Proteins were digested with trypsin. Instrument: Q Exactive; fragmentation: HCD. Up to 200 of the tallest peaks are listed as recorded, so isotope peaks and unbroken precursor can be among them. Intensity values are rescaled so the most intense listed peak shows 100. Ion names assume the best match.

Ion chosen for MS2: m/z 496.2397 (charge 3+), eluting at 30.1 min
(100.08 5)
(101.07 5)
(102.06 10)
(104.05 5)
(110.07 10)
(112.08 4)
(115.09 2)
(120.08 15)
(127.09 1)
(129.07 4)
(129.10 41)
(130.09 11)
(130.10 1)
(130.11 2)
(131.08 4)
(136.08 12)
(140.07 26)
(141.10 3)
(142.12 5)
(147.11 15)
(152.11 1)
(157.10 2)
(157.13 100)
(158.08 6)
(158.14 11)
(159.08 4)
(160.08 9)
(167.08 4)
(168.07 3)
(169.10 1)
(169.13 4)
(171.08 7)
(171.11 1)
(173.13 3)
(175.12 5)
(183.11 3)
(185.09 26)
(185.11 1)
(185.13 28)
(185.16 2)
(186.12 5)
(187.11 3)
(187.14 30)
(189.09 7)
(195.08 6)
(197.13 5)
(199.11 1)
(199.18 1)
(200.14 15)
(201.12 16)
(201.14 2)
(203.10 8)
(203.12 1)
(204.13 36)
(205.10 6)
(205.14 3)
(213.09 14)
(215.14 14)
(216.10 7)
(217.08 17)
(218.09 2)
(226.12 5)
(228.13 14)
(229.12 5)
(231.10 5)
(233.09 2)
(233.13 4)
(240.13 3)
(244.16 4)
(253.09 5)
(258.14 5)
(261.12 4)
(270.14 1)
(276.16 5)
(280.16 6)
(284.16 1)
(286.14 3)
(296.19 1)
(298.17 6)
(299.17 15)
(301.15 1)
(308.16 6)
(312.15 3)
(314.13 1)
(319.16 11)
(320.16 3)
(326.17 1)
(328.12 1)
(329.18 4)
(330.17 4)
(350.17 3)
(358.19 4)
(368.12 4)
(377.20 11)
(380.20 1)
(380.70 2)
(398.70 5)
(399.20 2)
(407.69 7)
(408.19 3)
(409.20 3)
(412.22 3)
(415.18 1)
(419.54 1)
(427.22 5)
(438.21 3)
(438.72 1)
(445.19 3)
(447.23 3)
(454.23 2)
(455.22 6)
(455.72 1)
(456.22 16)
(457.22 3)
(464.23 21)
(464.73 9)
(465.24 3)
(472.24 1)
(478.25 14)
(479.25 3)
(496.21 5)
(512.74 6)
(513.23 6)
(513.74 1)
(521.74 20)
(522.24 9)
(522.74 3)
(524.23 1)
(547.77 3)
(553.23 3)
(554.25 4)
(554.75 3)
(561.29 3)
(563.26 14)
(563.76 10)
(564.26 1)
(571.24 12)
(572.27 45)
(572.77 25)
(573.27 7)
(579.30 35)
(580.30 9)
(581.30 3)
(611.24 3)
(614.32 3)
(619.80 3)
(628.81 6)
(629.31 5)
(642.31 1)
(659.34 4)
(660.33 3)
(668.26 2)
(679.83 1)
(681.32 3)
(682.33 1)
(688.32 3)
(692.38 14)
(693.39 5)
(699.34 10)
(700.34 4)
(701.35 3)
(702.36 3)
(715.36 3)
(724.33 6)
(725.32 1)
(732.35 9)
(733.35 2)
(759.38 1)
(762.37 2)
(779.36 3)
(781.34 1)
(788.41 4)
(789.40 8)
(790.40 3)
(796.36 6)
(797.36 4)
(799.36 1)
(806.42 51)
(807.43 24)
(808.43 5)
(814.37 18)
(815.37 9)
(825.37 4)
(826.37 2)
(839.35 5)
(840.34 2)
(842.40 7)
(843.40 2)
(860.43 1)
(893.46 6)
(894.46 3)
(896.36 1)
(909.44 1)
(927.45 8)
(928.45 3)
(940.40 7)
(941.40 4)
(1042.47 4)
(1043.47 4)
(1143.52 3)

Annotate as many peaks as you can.
147.11 = y1, 204.13 = y2, 319.16 = y3, 456.22 = y4, 571.24 = y5, 699.34 = y6, 350.17 = y6++, 814.37 = y7, 407.69 = y7++, 927.45 = y8, 464.23 = y8++, 1042.47 = y9, 521.74 = y9++, 1143.52 = y10, 572.27 = y10++, 628.81 = y11++, 419.54 = y11+++, 231.10 = b2, 129.10 = y1-H2O, 130.09 = y1-NH3, 187.11 = y2-NH3, 301.15 = y3-H2O, 438.21 = y4-H2O, 553.23 = y5-H2O, 796.36 = y7-H2O, 909.44 = y8-H2O, 455.22 = y8-H2O++, 512.74 = y9-H2O++, 563.26 = y10-H2O++, 619.80 = y11-H2O++, 213.09 = b2-H2O, 326.17 = b3-H2O, 427.22 = b4-H2O, 102.06 = a1, 203.10 = a2, 312.15 = int. ITD-H2O, 330.17 = int. ITD, 368.12 = int. DHD, 445.19 = int. TDLD, 472.24 = int. DLDK, 110.07 = imm. H, 130.11 = y1-H2O isotope, 205.14 = y2 isotope, 320.16 = y3 isotope, 408.19 = y7++ isotope, 455.72 = y8-H2O++ isotope, 457.22 = y4 isotope, 464.73 = y8++ isotope, 465.24 = y8++ 2nd isotope, 513.23 = y9-H2O++ isotope, 513.74 = y9-H2O++ 2nd isotope, 522.24 = y9++ isotope, 522.74 = y9++ 2nd isotope, 563.76 = y10-H2O++ isotope, 564.26 = y10-H2O++ 2nd isotope, 572.77 = y10++ isotope, 573.27 = y10++ 2nd isotope, 629.31 = y11++ isotope, 700.34 = y6 isotope, 701.35 = y6 2nd isotope, 797.36 = y7-H2O isotope, 815.37 = y7 isotope, 928.45 = y8 isotope, 1043.47 = y9 isotope

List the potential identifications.
ETITDLDKDHDGK
Conf.: almost certain